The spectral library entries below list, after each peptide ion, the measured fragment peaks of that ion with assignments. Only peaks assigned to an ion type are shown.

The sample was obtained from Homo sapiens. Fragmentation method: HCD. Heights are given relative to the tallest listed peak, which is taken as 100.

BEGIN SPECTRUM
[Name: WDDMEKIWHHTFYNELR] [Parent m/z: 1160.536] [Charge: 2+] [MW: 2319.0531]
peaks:
1402.667,100 y10
1216.588,74 y9
1079.527,73 y8
1152.028,69 prec-NH3 2+
1010.481,46 y15 2+ isotope
918.403,45 b7
288.203,44 y2
942.469,37 y7
1515.758,35 y11
1241.540,34 b9
1009.988,33 y15 2+
175.119,31 y1
952.472,30 y14 2+
1151.532,27 prec-H2O 2+
677.224,24 b5
822.929,23 y12 2+ isotope
900.394,21 b7-H2O
417.141,21 b3
1104.488,21 b8
822.428,19 y12 2+
841.416,19 y6
805.322,16 b6
694.353,16 y5
1378.602,15 b10
159.092,10 W immonium
531.290,10 y4
886.946,9 y13 2+
1643.850,9 y12
491.148,8 internal DDME
376.121,8 internal DME
1061.519,8 y8-H2O
1001.476,7 y15-NH3 2+
247.075,4 internal DM
261.091,4 internal ME
END SPECTRUM
P(correct): 0.99